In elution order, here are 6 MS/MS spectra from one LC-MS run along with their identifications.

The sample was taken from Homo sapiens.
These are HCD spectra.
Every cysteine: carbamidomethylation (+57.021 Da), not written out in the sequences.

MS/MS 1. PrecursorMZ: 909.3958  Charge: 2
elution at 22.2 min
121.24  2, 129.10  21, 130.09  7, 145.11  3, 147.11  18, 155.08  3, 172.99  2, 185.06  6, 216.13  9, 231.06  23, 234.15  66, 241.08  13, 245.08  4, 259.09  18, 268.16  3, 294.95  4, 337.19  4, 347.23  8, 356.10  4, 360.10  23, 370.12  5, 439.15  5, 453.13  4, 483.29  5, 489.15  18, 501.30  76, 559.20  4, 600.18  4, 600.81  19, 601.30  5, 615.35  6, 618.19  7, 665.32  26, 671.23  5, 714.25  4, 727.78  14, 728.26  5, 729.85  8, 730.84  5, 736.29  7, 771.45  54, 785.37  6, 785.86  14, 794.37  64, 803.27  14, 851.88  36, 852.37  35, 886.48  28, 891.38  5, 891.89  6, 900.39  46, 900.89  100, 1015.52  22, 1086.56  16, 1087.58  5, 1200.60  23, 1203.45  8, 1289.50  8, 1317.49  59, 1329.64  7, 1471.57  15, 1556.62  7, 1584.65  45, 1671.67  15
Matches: {"DDEEENAEDRNPGLSK": "99%"}
Elemental formula: C71H112N22O34
Monoisotopic mass: 1816.7711 Da
Bond coverage: 14 of 15
Precursor neutral mass: 1816.777 Da
Ions assigned:
121.24  2 [unassigned], 129.10  21 [y1-H2O], 130.09  7 [y1-NH3], 145.11  3 [unassigned], 147.11  18 [y1], 155.08  3 [internal PG], 172.99  2 [unassigned], 185.06  6 [unassigned], 216.13  9 [y2-H2O], 231.06  23 [b2], 234.15  66 [y2], 241.08  13 [internal EE-H2O], 245.08  4 [internal DE], 259.09  18 [internal EE], 268.16  3 [internal PGL], 294.95  4 [unassigned], 337.19  4 [unassigned], 347.23  8 [y3], 356.10  4 [unassigned], 360.10  23 [b3], 370.12  5 [unassigned], 439.15  5 [unassigned], 453.13  4 [unassigned], 483.29  5 [y5-H2O], 489.15  18 [b4], 501.30  76 [y5], 559.20  4 [unassigned], 600.18  4 [b5-H2O], 600.81  19 [y11²⁺], 601.30  5 [unassigned], 615.35  6 [y6], 618.19  7 [b5], 665.32  26 [y12²⁺], 671.23  5 [unassigned], 714.25  4 [unassigned], 727.78  14 [b13-NH3²⁺], 728.26  5 [unassigned], 729.85  8 [y13²⁺], 730.84  5 [unassigned], 736.29  7 [b13²⁺], 771.45  54 [y7], 785.37  6 [y14-H2O²⁺], 785.86  14 [y14-NH3²⁺], 794.37  64 [y14²⁺], 803.27  14 [b7], 851.88  36 [y15²⁺], 852.37  35 [unassigned], 886.48  28 [y8], 891.38  5 [unassigned], 891.89  6 [unassigned], 900.39  46 [prec-H2O²⁺], 900.89  100 [prec-NH3²⁺], 1015.52  22 [y9], 1086.56  16 [y10], 1087.58  5 [unassigned], 1200.60  23 [y11], 1203.45  8 [b10], 1289.50  8 [unassigned], 1317.49  59 [b11], 1329.64  7 [y12], 1471.57  15 [b13], 1556.62  7 [unassigned], 1584.65  45 [b14], 1671.67  15 [b15]

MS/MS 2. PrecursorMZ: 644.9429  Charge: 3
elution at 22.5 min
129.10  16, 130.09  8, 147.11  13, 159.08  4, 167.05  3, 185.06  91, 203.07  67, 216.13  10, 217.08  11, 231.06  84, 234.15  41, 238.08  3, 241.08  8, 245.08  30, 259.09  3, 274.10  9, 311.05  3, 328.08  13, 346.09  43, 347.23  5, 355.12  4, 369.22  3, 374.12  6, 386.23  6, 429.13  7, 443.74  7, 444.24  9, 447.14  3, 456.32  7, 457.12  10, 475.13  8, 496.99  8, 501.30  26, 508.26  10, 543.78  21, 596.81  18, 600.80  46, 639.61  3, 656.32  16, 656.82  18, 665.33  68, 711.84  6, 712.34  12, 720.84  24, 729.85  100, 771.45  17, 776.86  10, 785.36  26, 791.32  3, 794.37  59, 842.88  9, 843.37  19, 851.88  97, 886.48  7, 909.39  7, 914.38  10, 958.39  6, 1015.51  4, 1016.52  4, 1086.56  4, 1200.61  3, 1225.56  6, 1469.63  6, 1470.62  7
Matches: {"DDDEEENAEDRNPGLSK": "99%"}
Elemental formula: C75H117N23O37
Monoisotopic mass: 1931.7981 Da
Bond coverage: 14 of 16
Precursor neutral mass: 1931.807 Da
Ions assigned:
129.10  16 [y1-H2O], 130.09  8 [y1-NH3], 147.11  13 [y1], 159.08  4 [unassigned], 167.05  3 [unassigned], 185.06  91 [unassigned], 203.07  67 [a2], 216.13  10 [y2-H2O], 217.08  11 [internal DE-CO], 231.06  84 [b2], 234.15  41 [y2], 238.08  3 [unassigned], 241.08  8 [internal EE-H2O], 245.08  30 [internal DE], 259.09  3 [internal EE], 274.10  9 [unassigned], 311.05  3 [unassigned], 328.08  13 [b3-H2O], 346.09  43 [b3], 347.23  5 [y3], 355.12  4 [unassigned], 369.22  3 [unassigned], 374.12  6 [internal DEE], 386.23  6 [y7²⁺], 429.13  7 [unassigned], 443.74  7 [y8²⁺], 444.24  9 [unassigned], 447.14  3 [a4], 456.32  7 [unassigned], 457.12  10 [b4-H2O], 475.13  8 [b4], 496.99  8 [unassigned], 501.30  26 [y5], 508.26  10 [y9²⁺], 543.78  21 [y10²⁺], 596.81  18 [unassigned], 600.80  46 [y11²⁺], 639.61  3 [unassigned], 656.32  16 [y12-H2O²⁺], 656.82  18 [y12-H2O²⁺ 13C], 665.33  68 [y12²⁺], 711.84  6 [unassigned], 712.34  12 [unassigned], 720.84  24 [y13-H2O²⁺], 729.85  100 [y13²⁺], 771.45  17 [y7], 776.86  10 [unassigned], 785.36  26 [y14-H2O²⁺], 791.32  3 [unassigned], 794.37  59 [y14²⁺], 842.88  9 [y15-H2O²⁺], 843.37  19 [y15-NH3²⁺], 851.88  97 [y15²⁺], 886.48  7 [y8], 909.39  7 [y16²⁺], 914.38  10 [unassigned], 958.39  6 [unassigned], 1015.51  4 [unassigned], 1016.52  4 [unassigned], 1086.56  4 [y10], 1200.61  3 [y11], 1225.56  6 [unassigned], 1469.63  6 [unassigned], 1470.62  7 [unassigned]

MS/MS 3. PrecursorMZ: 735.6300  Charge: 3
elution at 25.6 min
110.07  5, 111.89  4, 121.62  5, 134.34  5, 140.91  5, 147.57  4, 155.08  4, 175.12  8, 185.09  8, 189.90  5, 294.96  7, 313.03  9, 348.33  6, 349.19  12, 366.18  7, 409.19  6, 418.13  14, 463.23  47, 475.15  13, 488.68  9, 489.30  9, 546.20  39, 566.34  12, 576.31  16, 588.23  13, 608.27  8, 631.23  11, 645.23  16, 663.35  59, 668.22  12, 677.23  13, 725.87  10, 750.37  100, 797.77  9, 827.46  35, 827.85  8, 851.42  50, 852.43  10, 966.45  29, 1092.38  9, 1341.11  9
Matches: {"CHHGLGSEDDMDTSSLNSSR": "90%"}
Elemental formula: C84H133N29O37S2
Monoisotopic mass: 2203.8859 Da
Bond coverage: 8 of 19
Precursor neutral mass: 2203.868 Da
Ions assigned:
110.07  5 [H immonium], 111.89  4 [unassigned], 121.62  5 [unassigned], 134.34  5 [unassigned], 140.91  5 [unassigned], 147.57  4 [unassigned], 155.08  4 [unassigned], 175.12  8 [y1], 185.09  8 [unassigned], 189.90  5 [unassigned], 294.96  7 [unassigned], 313.03  9 [unassigned], 348.33  6 [unassigned], 349.19  12 [y3], 366.18  7 [unassigned], 409.19  6 [unassigned], 418.13  14 [unassigned], 463.23  47 [y4], 475.15  13 [unassigned], 488.68  9 [unassigned], 489.30  9 [unassigned], 546.20  39 [unassigned], 566.34  12 [unassigned], 576.31  16 [y5], 588.23  13 [unassigned], 608.27  8 [unassigned], 631.23  11 [unassigned], 645.23  16 [unassigned], 663.35  59 [y6], 668.22  12 [unassigned], 677.23  13 [unassigned], 725.87  10 [unassigned], 750.37  100 [y7], 797.77  9 [unassigned], 827.46  35 [unassigned], 827.85  8 [unassigned], 851.42  50 [y8], 852.43  10 [unassigned], 966.45  29 [y9], 1092.38  9 [unassigned], 1341.11  9 [unassigned]

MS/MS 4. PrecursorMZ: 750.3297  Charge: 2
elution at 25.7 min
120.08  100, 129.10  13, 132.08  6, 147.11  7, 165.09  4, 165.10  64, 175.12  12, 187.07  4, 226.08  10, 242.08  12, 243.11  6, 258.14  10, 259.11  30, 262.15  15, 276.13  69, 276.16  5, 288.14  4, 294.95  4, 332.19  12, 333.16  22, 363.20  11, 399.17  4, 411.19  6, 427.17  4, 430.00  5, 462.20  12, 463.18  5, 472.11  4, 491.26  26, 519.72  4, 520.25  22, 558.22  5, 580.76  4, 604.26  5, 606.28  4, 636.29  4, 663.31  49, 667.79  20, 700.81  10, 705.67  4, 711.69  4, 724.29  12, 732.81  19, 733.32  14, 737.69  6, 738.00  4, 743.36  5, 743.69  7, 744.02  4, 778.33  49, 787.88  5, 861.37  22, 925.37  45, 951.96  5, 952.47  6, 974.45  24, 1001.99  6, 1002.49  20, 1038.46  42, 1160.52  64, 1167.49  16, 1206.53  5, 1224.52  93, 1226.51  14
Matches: {"FQGELM(ox)DGDQTSR": "99%"}
Elemental formula: C60H94N18O25S
Monoisotopic mass: 1498.6358 Da
Bond coverage: 11 of 12
Precursor neutral mass: 1498.645 Da
Ions assigned:
120.08  100 [F immonium], 129.10  13 [unassigned], 132.08  6 [unassigned], 147.11  7 [unassigned], 165.09  4 [unassigned], 165.10  64 [unassigned], 175.12  12 [y1], 187.07  4 [internal GE], 226.08  10 [unassigned], 242.08  12 [unassigned], 243.11  6 [unassigned], 258.14  10 [unassigned], 259.11  30 [b2-NH3], 262.15  15 [y2], 276.13  69 [b2], 276.16  5 [unassigned], 288.14  4 [unassigned], 294.95  4 [unassigned], 332.19  12 [unassigned], 333.16  22 [b3], 363.20  11 [y3], 399.17  4 [unassigned], 411.19  6 [unassigned], 427.17  4 [unassigned], 430.00  5 [unassigned], 462.20  12 [b4], 463.18  5 [y8²⁺], 472.11  4 [unassigned], 491.26  26 [y4], 519.72  4 [y9²⁺], 520.25  22 [unassigned], 558.22  5 [unassigned], 580.76  4 [unassigned], 604.26  5 [unassigned], 606.28  4 [y5], 636.29  4 [unassigned], 663.31  49 [y6], 667.79  20 [y12-H2O²⁺], 700.81  10 [unassigned], 705.67  4 [unassigned], 711.69  4 [unassigned], 724.29  12 [unassigned], 732.81  19 [unassigned], 733.32  14 [unassigned], 737.69  6 [unassigned], 738.00  4 [unassigned], 743.36  5 [unassigned], 743.69  7 [unassigned], 744.02  4 [unassigned], 778.33  49 [y7], 787.88  5 [unassigned], 861.37  22 [y8-CH4SO], 925.37  45 [y8], 951.96  5 [unassigned], 952.47  6 [unassigned], 974.45  24 [y9-CH4SO], 1001.99  6 [unassigned], 1002.49  20 [unassigned], 1038.46  42 [y9], 1160.52  64 [y11-CH4SO], 1167.49  16 [y10], 1206.53  5 [unassigned], 1224.52  93 [y11], 1226.51  14 [unassigned]

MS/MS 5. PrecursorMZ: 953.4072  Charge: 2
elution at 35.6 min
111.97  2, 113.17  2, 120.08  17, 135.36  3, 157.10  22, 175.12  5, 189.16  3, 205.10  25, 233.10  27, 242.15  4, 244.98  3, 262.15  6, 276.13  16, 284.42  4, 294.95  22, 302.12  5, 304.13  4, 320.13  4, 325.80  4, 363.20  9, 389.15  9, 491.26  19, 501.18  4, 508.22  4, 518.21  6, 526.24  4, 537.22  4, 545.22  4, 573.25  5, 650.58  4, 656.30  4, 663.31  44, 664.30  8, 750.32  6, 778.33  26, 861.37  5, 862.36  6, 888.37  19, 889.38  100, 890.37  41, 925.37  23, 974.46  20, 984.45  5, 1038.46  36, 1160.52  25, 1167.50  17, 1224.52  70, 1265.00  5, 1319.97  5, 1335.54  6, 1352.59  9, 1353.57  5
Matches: {"TMSSFQGELM(ox)DGDQTSR": "99%"}
Elemental formula: C75H120N22O32S2
Monoisotopic mass: 1904.7880 Da
Bond coverage: 14 of 16
Precursor neutral mass: 1904.800 Da
Ions assigned:
111.97  2 [unassigned], 113.17  2 [unassigned], 120.08  17 [F immonium], 135.36  3 [unassigned], 157.10  22 [unassigned], 175.12  5 [y1], 189.16  3 [unassigned], 205.10  25 [a2], 233.10  27 [b2], 242.15  4 [unassigned], 244.98  3 [unassigned], 262.15  6 [y2], 276.13  16 [internal FQ], 284.42  4 [unassigned], 294.95  22 [unassigned], 302.12  5 [b3-H2O], 304.13  4 [unassigned], 320.13  4 [b3], 325.80  4 [unassigned], 363.20  9 [y3], 389.15  9 [b4-H2O], 491.26  19 [y4], 501.18  4 [unassigned], 508.22  4 [unassigned], 518.21  6 [unassigned], 526.24  4 [unassigned], 537.22  4 [unassigned], 545.22  4 [unassigned], 573.25  5 [unassigned], 650.58  4 [unassigned], 656.30  4 [unassigned], 663.31  44 [y6], 664.30  8 [unassigned], 750.32  6 [y13²⁺], 778.33  26 [y7], 861.37  5 [unassigned], 862.36  6 [unassigned], 888.37  19 [unassigned], 889.38  100 [unassigned], 890.37  41 [unassigned], 925.37  23 [y8], 974.46  20 [y9-CH4SO], 984.45  5 [unassigned], 1038.46  36 [y9], 1160.52  25 [y11-CH4SO], 1167.50  17 [y10], 1224.52  70 [y11], 1265.00  5 [unassigned], 1319.97  5 [unassigned], 1335.54  6 [y12-NH3], 1352.59  9 [y12], 1353.57  5 [unassigned]

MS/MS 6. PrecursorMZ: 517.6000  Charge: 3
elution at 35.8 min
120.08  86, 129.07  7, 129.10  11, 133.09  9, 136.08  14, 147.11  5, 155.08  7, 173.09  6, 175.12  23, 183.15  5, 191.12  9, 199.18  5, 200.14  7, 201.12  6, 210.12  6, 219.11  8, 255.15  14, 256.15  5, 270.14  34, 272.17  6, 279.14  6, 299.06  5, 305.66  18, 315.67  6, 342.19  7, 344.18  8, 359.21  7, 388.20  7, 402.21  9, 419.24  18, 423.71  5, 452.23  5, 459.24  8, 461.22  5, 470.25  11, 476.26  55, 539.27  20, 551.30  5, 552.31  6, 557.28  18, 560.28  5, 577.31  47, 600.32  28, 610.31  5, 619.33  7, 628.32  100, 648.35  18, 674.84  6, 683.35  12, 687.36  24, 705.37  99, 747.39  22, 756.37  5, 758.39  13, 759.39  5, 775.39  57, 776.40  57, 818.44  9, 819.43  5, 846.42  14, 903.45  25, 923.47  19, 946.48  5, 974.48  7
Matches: {"RGQQSAFAGATGPFR": "99%"}
Elemental formula: C67H103N23O20
Monoisotopic mass: 1549.7750 Da
Bond coverage: 11 of 14
Precursor neutral mass: 1549.778 Da
Ions assigned:
120.08  86 [F immonium], 129.07  7 [internal AG], 129.10  11 [unassigned], 133.09  9 [unassigned], 136.08  14 [unassigned], 147.11  5 [unassigned], 155.08  7 [internal GP], 173.09  6 [internal AT], 175.12  23 [y1], 183.15  5 [unassigned], 191.12  9 [internal AF-CO], 199.18  5 [unassigned], 200.14  7 [unassigned], 201.12  6 [unassigned], 210.12  6 [y3²⁺], 219.11  8 [internal AF], 255.15  14 [unassigned], 256.15  5 [unassigned], 270.14  34 [b5-H2O²⁺], 272.17  6 [unassigned], 279.14  6 [b5²⁺], 299.06  5 [unassigned], 305.66  18 [b6-H2O²⁺], 315.67  6 [y6-H2O²⁺], 342.19  7 [b3], 344.18  8 [y7-H2O²⁺], 359.21  7 [unassigned], 388.20  7 [b7²⁺], 402.21  9 [y3-NH3], 419.24  18 [y3], 423.71  5 [b8²⁺], 452.23  5 [b9²⁺], 459.24  8 [y4-NH3], 461.22  5 [unassigned], 470.25  11 [b4], 476.26  55 [y4], 539.27  20 [b5-H2O], 551.30  5 [unassigned], 552.31  6 [unassigned], 557.28  18 [b5], 560.28  5 [y5-NH3], 577.31  47 [y5], 600.32  28 [a6], 610.31  5 [b6-H2O], 619.33  7 [unassigned], 628.32  100 [b6], 648.35  18 [y6], 674.84  6 [unassigned], 683.35  12 [unassigned], 687.36  24 [y7-H2O], 705.37  99 [y7], 747.39  22 [a7], 756.37  5 [unassigned], 758.39  13 [y8-H2O], 759.39  5 [y8-NH3], 775.39  57 [b7], 776.40  57 [y8], 818.44  9 [unassigned], 819.43  5 [unassigned], 846.42  14 [b8], 903.45  25 [b9], 923.47  19 [y9], 946.48  5 [a10], 974.48  7 [b10]